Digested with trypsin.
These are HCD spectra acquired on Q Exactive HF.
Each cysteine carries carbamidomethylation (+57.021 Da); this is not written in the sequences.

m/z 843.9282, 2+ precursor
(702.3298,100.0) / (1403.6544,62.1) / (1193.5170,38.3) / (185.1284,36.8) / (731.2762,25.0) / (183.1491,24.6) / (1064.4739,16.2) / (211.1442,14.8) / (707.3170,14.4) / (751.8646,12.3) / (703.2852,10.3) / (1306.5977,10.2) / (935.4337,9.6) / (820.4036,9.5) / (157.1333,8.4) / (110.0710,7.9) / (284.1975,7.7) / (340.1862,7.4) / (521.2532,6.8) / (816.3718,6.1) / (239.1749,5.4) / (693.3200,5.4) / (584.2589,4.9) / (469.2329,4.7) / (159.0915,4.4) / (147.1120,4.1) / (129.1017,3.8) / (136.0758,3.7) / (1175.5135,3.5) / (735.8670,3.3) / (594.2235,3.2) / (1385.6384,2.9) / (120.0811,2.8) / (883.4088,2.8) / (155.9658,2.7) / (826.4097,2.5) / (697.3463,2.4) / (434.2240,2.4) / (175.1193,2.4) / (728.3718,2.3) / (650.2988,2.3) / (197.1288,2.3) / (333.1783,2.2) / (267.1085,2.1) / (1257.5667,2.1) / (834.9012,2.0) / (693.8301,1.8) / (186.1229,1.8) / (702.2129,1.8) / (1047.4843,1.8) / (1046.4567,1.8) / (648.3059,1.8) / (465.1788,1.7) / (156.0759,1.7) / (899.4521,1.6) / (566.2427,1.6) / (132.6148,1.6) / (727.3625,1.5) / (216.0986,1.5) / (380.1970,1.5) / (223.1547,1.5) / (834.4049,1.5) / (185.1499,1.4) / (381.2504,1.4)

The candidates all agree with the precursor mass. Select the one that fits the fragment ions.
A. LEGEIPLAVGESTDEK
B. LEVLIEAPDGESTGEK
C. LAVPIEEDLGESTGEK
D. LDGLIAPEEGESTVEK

C fits best.

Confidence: 99%
Fragment annotation: [(702.3298, "y13++"), (1403.6544, "y13"), (1193.5170, "y11"), (185.1284, "b2"), (183.1491, "int. PI-CO"), (1064.4739, "y10"), (211.1442, "int. PI"), (707.3170, "y7"), (751.8646, "y14++"), (1306.5977, "y12"), (935.4337, "y9"), (820.4036, "y8"), (157.1333, "a2"), (284.1975, "b3"), (340.1862, "int. PIE"), (521.2532, "y5"), (693.3200, "y13-H2O++"), (584.2589, "int. PIEED"), (469.2329, "int. PIEE"), (147.1120, "y1"), (129.1017, "y1-H2O"), (1175.5135, "y11-H2O"), (1385.6384, "y13-H2O"), (434.2240, "y4"), (650.2988, "y6"), (197.1288, "int. VP"), (333.1783, "y3"), (1046.4567, "y10-H2O"), (381.2504, "b4")]